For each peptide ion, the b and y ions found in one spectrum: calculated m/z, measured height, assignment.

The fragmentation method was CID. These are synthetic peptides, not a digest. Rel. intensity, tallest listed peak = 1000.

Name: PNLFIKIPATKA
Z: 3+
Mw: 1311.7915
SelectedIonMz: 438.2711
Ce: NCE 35
mz: [212.103, 218.150, 244.147, 300.689, 319.198, 325.187, 357.221, 364.737, 390.235, 413.763, 421.279, 462.289, 472.255, 487.287, 494.813, 497.808, 548.332, 551.355, 585.340, 600.372, 608.377, 612.379, 713.434, 728.466, 826.519]
intensity: [90, 30, 500, 130, 70, 110, 60, 100, 90, 600, 130, 20, 80, 1000, 150, 30, 50, 380, 170, 310, 200, 50, 200, 40, 120]
assignment: ["b2", "y2", "y5++", "y6++", "y3", "b3", "b6++", "y7++", "y4", "b7++", "y8++", "b8++", "b4", "y5", "y9++", "b9++", "b10++", "y10++", "b5", "y6", "y11++", "b11++", "b6", "y7", "b7"]

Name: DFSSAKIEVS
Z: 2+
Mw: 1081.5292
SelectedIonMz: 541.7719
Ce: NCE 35
mz: [205.118, 263.103, 318.653, 323.692, 334.161, 350.135, 367.208, 375.195, 410.724, 437.167, 439.716, 447.245, 484.258, 489.251, 508.204, 575.340, 636.299, 646.377, 733.409, 749.383, 820.441, 878.425, 977.494]
intensity: [61, 122, 37, 12, 24, 49, 146, 49, 73, 232, 110, 49, 61, 1000, 85, 73, 37, 73, 146, 49, 281, 293, 281]
assignment: ["y2", "b2", "b6++", "y6++", "y3", "b3", "y7++", "b7++", "y8++", "b4", "b8++", "y4", "y9++", "b9++", "b5", "y5", "b6", "y6", "y7", "b7", "y8", "b8", "b9"]

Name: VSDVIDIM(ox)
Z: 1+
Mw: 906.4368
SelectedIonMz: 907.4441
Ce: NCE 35
mz: [279.137, 302.135, 394.164, 401.203, 507.248, 514.287, 606.317, 629.314, 721.344, 742.398]
intensity: [20, 40, 80, 40, 140, 200, 30, 520, 30, 1000]
assignment: ["y2", "b3", "y3", "b4", "y4", "b5", "y5", "b6", "y6", "b7"]

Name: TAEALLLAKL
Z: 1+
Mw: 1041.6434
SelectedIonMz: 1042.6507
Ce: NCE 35
mz: [331.234, 373.172, 444.318, 486.256, 557.402, 599.340, 670.486, 712.424, 741.523, 783.461, 870.566, 911.556, 941.603]
intensity: [10, 50, 120, 130, 180, 450, 650, 520, 170, 670, 90, 1000, 20]
assignment: ["y3", "b4", "y4", "b5", "y5", "b6", "y6", "b7", "y7", "b8", "y8", "b9", "y9"]

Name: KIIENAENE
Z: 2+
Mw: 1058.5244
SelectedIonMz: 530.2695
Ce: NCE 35
mz: [242.186, 262.103, 355.270, 391.146, 399.721, 456.743, 462.183, 484.313, 576.226, 598.356, 669.393, 705.269, 798.436, 818.353, 912.479, 931.437]
intensity: [71, 303, 357, 196, 54, 786, 179, 286, 214, 196, 322, 375, 1000, 161, 643, 89]
assignment: ["b2", "y2", "b3", "y3", "b7++", "b8++", "y4", "b4", "y5", "b5", "b6", "y6", "b7", "y7", "b8", "y8"]